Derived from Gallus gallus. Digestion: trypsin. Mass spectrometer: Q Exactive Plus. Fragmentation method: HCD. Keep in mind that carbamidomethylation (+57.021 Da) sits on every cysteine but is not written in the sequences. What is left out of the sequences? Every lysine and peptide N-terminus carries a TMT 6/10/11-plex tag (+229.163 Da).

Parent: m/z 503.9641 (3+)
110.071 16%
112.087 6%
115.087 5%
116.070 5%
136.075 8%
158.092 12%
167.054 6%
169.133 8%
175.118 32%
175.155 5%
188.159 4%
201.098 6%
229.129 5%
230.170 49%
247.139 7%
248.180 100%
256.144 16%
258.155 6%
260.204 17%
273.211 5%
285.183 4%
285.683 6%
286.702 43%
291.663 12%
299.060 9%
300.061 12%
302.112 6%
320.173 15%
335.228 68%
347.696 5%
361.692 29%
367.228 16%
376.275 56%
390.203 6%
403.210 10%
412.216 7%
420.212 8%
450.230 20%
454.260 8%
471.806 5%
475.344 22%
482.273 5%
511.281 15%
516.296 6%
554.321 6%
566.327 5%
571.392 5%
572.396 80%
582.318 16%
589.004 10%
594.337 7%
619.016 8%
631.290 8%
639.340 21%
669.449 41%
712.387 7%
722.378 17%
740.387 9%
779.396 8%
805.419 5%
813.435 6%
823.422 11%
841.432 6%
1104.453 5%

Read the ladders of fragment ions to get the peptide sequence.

Charge 3+ and m/z 503.9641 put the neutral mass of the precursor at 1508.870 Da.

Take water plus a proton (19.018) as the start and read the y series from the C-terminus:
y1 376.275: +357.257 = K(+229.16)
y2 475.344: +99.069 = V
y3 572.396: +97.052 = P
y4 669.449: +97.053 = P
Last y ion to whole peptide (MH+): 840.43 = a stretch of undetermined residues

b ladder from the N-terminus, baseline proton = 1.007:
b1 367.228: +366.221 = H with the terminal +229.16
b2 454.260: +87.032 = S
b3 511.281: +57.021 = G
b4 582.318: +71.037 = A
b5 639.340: +57.022 = G
b6 740.387: +101.047 = T
b7 841.432: +101.045 = T

Sequence matched: HSGAGTTPPVK (theoretical mass 1508.872 Da).

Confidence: near certain, 99%
Matched peaks: y3 (572.40) | y4^2 (335.23) | y1 (376.28) | tag ion (230.17) | y3^2 (286.70) | y4 (669.45) | b6-18^2 (361.69) | y2 (475.34) | b5 (639.34) | b6-18 (722.38) | b4 (582.32) | b1 (367.23) | immonium H (110.07) | b3^2 (256.14) | b5^2 (320.17) | b3 (511.28) | b4^2 (291.66) | b7-18 (823.42) | b6 (740.39) | b2 (454.26) | b7-18^2 (412.22) | a6 (712.39) | b3-18^2 (247.14) | a4 (554.32) | a7 (813.44) | b7 (841.43)